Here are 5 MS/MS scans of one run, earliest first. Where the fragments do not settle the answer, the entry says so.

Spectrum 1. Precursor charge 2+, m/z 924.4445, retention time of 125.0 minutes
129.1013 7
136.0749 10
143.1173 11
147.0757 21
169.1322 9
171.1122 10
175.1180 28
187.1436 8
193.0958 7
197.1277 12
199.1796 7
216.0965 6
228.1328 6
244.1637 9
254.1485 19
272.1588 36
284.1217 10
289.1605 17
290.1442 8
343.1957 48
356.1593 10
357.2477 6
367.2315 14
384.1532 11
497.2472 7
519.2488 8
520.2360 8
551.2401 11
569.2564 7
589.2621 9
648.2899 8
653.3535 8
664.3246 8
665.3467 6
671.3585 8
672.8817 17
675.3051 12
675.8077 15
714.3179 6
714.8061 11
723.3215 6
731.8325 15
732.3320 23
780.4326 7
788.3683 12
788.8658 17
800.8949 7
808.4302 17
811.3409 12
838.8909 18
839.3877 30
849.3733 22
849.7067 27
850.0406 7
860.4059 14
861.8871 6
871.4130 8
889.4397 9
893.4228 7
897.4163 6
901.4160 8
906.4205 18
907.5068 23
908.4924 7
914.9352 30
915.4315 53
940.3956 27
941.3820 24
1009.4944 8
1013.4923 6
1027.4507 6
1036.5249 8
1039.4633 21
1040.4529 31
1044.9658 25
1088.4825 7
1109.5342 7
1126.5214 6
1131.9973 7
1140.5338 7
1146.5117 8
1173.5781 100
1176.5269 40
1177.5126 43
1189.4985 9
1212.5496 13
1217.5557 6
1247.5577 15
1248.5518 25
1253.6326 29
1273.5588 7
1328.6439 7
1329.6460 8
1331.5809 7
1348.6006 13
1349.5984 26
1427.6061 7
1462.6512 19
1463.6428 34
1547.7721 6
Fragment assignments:
| m/z | ion |
|---|---|
| 175.1180 | y1 |
| 290.1442 | y2 |
| 520.2360 | y4 |
| 941.3820 | y7 |
| 1040.4529 | y8 |
| 1177.5126 | y9 |
| 589.2621 | y9++ |
| 1248.5518 | y10 |
| 1349.5984 | y11 |
| 675.3051 | y11++ |
| 1463.6428 | y12 |
| 732.3320 | y12++ |
| 788.8658 | y13++ |
| 839.3877 | y14++ |
| 171.1122 | b2 |
| 272.1588 | b3 |
| 808.4302 | b8 |
| 907.5068 | b9 |
| 1036.5249 | b10 |
| 1328.6439 | b12 |
| 1331.5809 | y11-H2O |
| 723.3215 | y12-H2O++ |
| 254.1485 | b3-H2O |
| 367.2315 | b4-H2O |
| 653.3535 | b7-H2O |
| 143.1173 | a2 |
| 244.1637 | a3 |
| 780.4326 | a8 |
| 915.4315 | prec-H2O++ |
| 136.0749 | Imm-Y |
| 675.8077 | y11++ iso1 |
| 1329.6460 | b12 iso1 |
Peptide call: GITINTAHVEYETEN(deam)R
Confidence: moderate, 80%
Alternatives: other, very low, 20%

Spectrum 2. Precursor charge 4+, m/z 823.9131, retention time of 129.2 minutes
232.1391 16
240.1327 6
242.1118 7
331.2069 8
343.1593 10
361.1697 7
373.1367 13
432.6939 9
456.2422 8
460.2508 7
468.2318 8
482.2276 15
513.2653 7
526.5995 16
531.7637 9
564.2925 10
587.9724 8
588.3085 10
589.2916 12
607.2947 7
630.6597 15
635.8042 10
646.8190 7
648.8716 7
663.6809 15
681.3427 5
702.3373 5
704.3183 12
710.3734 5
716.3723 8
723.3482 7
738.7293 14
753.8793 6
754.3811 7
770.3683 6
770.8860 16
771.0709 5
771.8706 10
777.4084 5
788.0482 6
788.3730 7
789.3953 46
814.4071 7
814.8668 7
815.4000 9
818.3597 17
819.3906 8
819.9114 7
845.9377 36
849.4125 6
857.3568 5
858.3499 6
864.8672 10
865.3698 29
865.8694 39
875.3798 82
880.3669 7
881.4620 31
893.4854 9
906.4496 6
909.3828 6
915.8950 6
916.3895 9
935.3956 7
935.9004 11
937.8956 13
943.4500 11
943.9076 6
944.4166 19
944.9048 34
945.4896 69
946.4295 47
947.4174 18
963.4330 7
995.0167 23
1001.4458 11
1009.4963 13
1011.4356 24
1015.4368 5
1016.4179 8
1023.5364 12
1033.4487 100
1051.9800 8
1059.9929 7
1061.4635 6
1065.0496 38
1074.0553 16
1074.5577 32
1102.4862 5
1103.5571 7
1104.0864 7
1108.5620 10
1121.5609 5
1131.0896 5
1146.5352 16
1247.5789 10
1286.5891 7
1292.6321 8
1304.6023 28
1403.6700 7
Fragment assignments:
| m/z | ion |
|---|---|
| 232.1391 | y2 |
| 331.2069 | y3 |
| 460.2508 | y4 |
| 589.2916 | y5 |
| 704.3183 | y6 |
| 818.3597 | y7 |
| 875.3798 | y8 |
| 1033.4487 | y10 |
| 1146.5352 | y11 |
| 1247.5789 | y12 |
| 1304.6023 | y13 |
| 1403.6700 | y14 |
| 702.3373 | y14++ |
| 893.4854 | b8 |
| 753.8793 | b14++ |
| 789.3953 | b15++ |
| 526.5995 | b15+++ |
| 845.9377 | b16++ |
| 564.2925 | b16+++ |
| 881.4620 | b17++ |
| 587.9724 | b17+++ |
| 945.4896 | b18++ |
| 630.6597 | b18+++ |
| 995.0167 | b19++ |
| 663.6809 | b19+++ |
| 1023.5364 | b20++ |
| 1074.0553 | b21++ |
| 716.3723 | b21+++ |
| 858.3499 | y8-NH3 |
| 1015.4368 | y10-H2O |
| 1016.4179 | y10-NH3 |
| 1286.5891 | y13-H2O |
| 1065.0496 | b21-H2O++ |
| 588.3085 | b17+++ iso1 |
| 754.3811 | b14++ iso1 |
| 1074.5577 | b21++ iso1 |
Peptide call: GKIEEHAKPISDSNAIAQVGTISAGNDEEVGR
Confidence: very high, 99%

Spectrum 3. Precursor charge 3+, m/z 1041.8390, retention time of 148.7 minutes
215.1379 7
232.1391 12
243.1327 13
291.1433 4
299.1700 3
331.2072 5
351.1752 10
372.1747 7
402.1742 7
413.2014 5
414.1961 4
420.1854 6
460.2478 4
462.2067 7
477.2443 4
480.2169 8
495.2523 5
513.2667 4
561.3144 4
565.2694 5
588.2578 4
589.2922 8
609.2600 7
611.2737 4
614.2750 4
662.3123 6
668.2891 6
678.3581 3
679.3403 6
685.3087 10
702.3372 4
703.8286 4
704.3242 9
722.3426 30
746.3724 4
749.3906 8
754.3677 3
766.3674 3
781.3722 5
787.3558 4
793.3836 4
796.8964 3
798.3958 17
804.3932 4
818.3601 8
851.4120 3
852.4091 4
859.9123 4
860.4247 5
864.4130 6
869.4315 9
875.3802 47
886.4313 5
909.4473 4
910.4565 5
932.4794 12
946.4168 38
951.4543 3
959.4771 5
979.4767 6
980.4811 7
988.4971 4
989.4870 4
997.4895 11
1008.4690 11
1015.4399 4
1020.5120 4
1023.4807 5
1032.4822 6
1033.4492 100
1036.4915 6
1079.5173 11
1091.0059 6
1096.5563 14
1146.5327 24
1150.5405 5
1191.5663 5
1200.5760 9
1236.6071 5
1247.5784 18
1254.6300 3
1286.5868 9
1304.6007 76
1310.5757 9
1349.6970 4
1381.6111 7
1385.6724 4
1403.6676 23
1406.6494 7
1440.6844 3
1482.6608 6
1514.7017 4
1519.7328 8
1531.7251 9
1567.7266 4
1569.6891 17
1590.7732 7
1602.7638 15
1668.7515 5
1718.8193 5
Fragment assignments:
| m/z | ion |
|---|---|
| 232.1391 | y2 |
| 331.2072 | y3 |
| 460.2478 | y4 |
| 589.2922 | y5 |
| 704.3242 | y6 |
| 818.3601 | y7 |
| 875.3802 | y8 |
| 946.4168 | y9 |
| 1033.4492 | y10 |
| 1146.5327 | y11 |
| 1247.5784 | y12 |
| 1304.6007 | y13 |
| 1403.6676 | y14 |
| 702.3372 | y14++ |
| 1531.7251 | y15 |
| 766.3674 | y15++ |
| 1602.7638 | y16 |
| 1200.5760 | y24++ |
| 243.1327 | b2 |
| 372.1747 | b3 |
| 796.8964 | b15++ |
| 910.4565 | b17++ |
| 989.4870 | b19++ |
| 1015.4399 | y10-H2O |
| 1286.5868 | y13-H2O |
| 1514.7017 | y15-NH3 |
| 1191.5663 | y24-H2O++ |
| 852.4091 | b16-NH3++ |
| 980.4811 | b19-H2O++ |
| 215.1379 | a2 |
| 299.1700 | NAI internal |
| 413.2014 | PISD internal |
| 614.2750 | PISDSN internal |
Peptide call: IEEH(ox)AKPISDSNAIAQVGTISAGNDEEVGR
Confidence: low, 60%
Alternatives: IEEHAKP(ox)ISDSNAIAQVGTISAGNDEEVGR, very low, 5%; other, very low, 35%

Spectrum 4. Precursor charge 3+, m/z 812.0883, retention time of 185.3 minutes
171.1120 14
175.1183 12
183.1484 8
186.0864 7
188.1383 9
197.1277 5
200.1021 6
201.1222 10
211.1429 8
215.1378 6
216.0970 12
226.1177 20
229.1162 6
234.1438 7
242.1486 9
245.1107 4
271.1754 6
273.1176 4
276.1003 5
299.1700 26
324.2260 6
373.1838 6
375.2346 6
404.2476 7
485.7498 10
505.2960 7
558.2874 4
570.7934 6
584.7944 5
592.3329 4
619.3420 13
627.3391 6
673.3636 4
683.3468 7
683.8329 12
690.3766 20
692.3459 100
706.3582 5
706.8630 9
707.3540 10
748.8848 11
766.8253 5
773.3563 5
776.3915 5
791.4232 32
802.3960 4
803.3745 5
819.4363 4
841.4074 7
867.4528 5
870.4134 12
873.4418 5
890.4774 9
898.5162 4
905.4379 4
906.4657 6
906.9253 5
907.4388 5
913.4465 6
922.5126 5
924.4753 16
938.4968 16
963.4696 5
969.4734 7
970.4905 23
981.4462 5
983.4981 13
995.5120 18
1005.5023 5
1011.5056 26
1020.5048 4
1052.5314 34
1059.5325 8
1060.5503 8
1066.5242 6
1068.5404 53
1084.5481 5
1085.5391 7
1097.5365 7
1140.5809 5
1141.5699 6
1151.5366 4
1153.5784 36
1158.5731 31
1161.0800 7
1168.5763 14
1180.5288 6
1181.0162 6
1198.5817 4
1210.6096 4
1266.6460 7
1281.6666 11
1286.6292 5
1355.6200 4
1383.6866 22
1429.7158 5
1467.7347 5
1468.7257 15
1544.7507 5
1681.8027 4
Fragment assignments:
| m/z | ion |
|---|---|
| 234.1438 | y2 |
| 404.2476 | y4 |
| 505.2960 | y5 |
| 619.3420 | y6 |
| 690.3766 | y7 |
| 791.4232 | y8 |
| 938.4968 | y9 |
| 995.5120 | y10 |
| 1052.5314 | y11 |
| 1153.5784 | y12 |
| 1429.7158 | y14 |
| 1544.7507 | y15 |
| 1681.8027 | y16 |
| 841.4074 | y16++ |
| 906.9253 | y17++ |
| 963.4696 | y18++ |
| 1068.5404 | y20++ |
| 1161.0800 | y22++ |
| 171.1120 | b2 |
| 299.1700 | b3 |
| 890.4774 | b8 |
| 1005.5023 | b9 |
| 1168.5763 | b10 |
| 584.7944 | b10++ |
| 1281.6666 | b11 |
| 748.8848 | b14++ |
| 706.3582 | y14-H2O++ |
| 1011.5056 | y19-NH3++ |
| 1059.5325 | y20-H2O++ |
| 1151.5366 | b10-NH3 |
| 683.3468 | b12-NH3++ |
| 271.1754 | a3 |
| 1140.5809 | a10 |
| 183.1484 | PI-CO internal |
| 186.0864 | GQ internal |
| 197.1277 | IT-H2O internal |
| 201.1222 | LS internal |
| 211.1429 | PI internal |
| 215.1378 | IT internal |
| 216.0970 | NT internal |
| 226.1177 | QP internal |
| 273.1176 | NTG internal |
| 324.2260 | PII internal |
| 707.3540 | PIIMHD internal |
Peptide call: LGQPIIMHDYITGGFTANTGLSK
Confidence: very high, 99%

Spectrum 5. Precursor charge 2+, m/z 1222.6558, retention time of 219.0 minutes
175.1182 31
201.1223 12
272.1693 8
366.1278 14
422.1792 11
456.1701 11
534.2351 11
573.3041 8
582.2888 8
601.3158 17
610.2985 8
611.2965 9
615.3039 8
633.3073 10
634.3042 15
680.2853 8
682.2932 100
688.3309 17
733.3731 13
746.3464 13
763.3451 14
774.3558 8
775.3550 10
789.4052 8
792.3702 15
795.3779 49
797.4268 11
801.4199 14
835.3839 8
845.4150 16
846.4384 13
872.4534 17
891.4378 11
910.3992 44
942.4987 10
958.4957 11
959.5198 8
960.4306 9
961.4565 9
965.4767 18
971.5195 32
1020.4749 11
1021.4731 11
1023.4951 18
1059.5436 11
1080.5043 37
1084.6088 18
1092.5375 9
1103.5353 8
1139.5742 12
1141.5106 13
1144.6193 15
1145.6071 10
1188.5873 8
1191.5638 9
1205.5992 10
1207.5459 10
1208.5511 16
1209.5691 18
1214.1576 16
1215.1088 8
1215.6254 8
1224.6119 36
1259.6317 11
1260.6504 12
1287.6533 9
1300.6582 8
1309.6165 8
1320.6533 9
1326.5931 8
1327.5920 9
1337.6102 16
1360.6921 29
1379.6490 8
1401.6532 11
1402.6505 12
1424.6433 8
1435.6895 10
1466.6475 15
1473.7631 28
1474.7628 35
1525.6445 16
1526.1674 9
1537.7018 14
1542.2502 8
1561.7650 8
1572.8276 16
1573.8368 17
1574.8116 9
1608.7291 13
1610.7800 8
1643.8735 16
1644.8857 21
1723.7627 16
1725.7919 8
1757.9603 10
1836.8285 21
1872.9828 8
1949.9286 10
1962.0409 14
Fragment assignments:
| m/z | ion |
|---|---|
| 733.3731 | y7 |
| 1144.6193 | y11 |
| 1259.6317 | y12 |
| 1360.6921 | y13 |
| 1473.7631 | y14 |
| 1572.8276 | y15 |
| 1643.8735 | y16 |
| 573.3041 | b5 |
| 688.3309 | b6 |
| 801.4199 | b7 |
| 872.4534 | b8 |
| 971.5195 | b9 |
| 1084.6088 | b10 |
| 1300.6582 | b12 |
| 615.3039 | y6-NH3 |
| 942.4987 | y9-NH3 |
| 1214.1576 | prec-NH3++ |
| 1474.7628 | y14 iso1 |
| 1573.8368 | y15 iso1 |
| 1644.8857 | y16 iso1 |
Peptide call: KAMLEDIAVLTN(deam)GQLITEDAGLK
Confidence: high, 85%
Alternatives: other, very low, 15%

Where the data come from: Peptides were generated by digestion with trypsin. Acquisition details: instrument Q Exactive, fragmentation HCD.